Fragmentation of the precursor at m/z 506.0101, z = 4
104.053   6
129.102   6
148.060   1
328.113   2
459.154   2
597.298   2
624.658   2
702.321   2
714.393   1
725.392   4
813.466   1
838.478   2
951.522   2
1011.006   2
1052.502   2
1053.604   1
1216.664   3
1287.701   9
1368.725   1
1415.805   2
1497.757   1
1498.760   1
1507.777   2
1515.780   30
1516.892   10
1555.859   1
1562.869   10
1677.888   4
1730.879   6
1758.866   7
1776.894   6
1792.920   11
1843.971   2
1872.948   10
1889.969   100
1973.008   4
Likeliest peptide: MPDDFKAYSKIKVDNHL, 99%
Modified residues: none | Monoisotopic mass: 2020.0088 Da | Intensity explained: 65% | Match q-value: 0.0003 | Order not fixed by the main ion series: S9-K10, V13-L17
Explained peaks:
1889.97,y16
1792.92,y15
1872.95,y16-17
1562.87,y13
1287.70,y11
104.05,imm. M
1677.89,y14
725.39,y6
1216.66,y10
1415.81,y12
328.11,PDD internal
459.15,b4
597.30,y5
1011.01,parent(2+)
838.48,y7
1053.60,y9

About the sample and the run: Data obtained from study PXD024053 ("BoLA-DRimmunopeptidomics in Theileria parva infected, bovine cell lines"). The sample originates from Bos taurus. No protease digestion was performed before the peptides were measured.